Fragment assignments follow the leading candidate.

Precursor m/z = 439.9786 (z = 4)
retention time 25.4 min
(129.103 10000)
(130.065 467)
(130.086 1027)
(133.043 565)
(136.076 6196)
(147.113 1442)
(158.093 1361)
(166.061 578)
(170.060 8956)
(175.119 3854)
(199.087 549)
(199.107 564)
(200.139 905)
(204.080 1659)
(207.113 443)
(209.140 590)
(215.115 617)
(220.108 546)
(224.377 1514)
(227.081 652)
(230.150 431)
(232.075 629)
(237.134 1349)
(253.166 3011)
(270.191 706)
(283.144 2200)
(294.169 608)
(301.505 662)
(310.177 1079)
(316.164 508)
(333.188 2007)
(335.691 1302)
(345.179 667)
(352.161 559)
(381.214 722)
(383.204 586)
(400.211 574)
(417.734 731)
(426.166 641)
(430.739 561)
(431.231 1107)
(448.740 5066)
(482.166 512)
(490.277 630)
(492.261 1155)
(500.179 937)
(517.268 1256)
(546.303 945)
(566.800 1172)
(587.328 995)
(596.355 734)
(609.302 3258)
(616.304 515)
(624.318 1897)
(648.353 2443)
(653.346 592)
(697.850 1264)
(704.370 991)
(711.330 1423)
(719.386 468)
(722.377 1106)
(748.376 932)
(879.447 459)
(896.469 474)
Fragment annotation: immonium Y at 136.076, y1-NH3 at 158.093, y1 at 175.119, b2 at 200.139, y5²⁺ at 335.691, y8³⁺ at 345.179, internal-DVH at 352.161, y6²⁺ at 400.211, internal-YFD at 426.166, y7²⁺ at 448.740, b4-H2O at 492.261, y8²⁺ at 517.268, y9²⁺ at 566.800, y10²⁺ at 624.318, y5-NH3 at 653.346, y11²⁺ at 697.850, y7-NH3 at 879.447, y7 at 896.469
Peptide call: AKYFDVHPENPQRR
Confidence in the match: near certain, 99%
Chemical formula: C78H117N25O22
Calculated monoisotopic mass: 1755.8805 Da
Error: +2.7 ppm
Matched intensity: 32%
From protein: L-threonylcarbamoyladenylate synthase (OGH68_02020, A0ABY6I083)
Position in protein: 2-15
Neutral mass: 1755.885 Da
Residues the ladder does not order: A1-K2, N10-R13

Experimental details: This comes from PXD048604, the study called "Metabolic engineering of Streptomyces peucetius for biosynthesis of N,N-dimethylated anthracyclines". This sample is of Streptomyces peucetius subsp. caesius origin. Cleaved with trypsin. Which instrument and fragmentation? Q Exactive HF and HCD.